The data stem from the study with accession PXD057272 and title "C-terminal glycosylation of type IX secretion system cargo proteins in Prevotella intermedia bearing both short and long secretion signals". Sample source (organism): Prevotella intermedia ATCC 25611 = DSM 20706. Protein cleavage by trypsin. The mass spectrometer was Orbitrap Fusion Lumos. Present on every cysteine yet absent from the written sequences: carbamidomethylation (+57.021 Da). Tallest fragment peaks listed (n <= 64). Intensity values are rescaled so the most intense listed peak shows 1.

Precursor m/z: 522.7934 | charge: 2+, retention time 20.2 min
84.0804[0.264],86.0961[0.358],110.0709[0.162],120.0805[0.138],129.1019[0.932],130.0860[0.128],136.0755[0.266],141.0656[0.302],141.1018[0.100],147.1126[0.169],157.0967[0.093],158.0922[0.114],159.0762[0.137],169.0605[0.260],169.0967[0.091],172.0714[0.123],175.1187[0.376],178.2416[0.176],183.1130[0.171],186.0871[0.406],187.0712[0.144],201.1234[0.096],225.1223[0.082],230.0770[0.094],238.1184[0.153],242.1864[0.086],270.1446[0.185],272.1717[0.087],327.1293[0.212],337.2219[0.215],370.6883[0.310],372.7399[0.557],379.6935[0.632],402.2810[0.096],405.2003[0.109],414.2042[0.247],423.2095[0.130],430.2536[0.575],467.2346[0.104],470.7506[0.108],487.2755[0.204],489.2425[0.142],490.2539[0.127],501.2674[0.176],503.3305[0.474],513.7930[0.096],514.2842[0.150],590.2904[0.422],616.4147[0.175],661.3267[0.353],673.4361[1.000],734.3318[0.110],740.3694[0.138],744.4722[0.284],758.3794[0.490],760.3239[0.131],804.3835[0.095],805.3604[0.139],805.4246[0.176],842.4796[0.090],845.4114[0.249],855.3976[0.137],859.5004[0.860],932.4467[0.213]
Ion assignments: K-NH3 immonium 84.0804 | L/I immonium 86.0961 | a_2 158.0922 | internal N[Deamidated]A-CO 159.0762 | b_2-NH3 169.0605 | y_1 175.1187 | internal TV-H2O 183.1130 | b_2 186.0871 | internal N[Deamidated]A 187.0712 | internal TV 201.1234 | internal NN[Deamidated] 230.0770 | y_6++ 337.2219 | y_7++ 372.7399 | y_3 402.2810 | y_8++ 430.2536 | y_9++ 487.2755 | y_4 503.3305 | parent-H2O++ 513.7930 | parent-NH3++ 514.2842 | y_5 616.4147 | y_6 673.4361 | y_7 744.4722 | y_8-NH3 842.4796 | y_8 859.5004
Top hit: ANN[Deamidated]AGLTVKR, near certain
Modifications: deamidation on N3; Chemical formula: C43H77N15O15; Monoisotopic mass: 1043.5724 Da; Explained intensity: 47%; Bonds covered: 8 of 9; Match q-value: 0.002; Observed mass: 1043.572 Da; Residues whose order the peaks leave open: V8-K9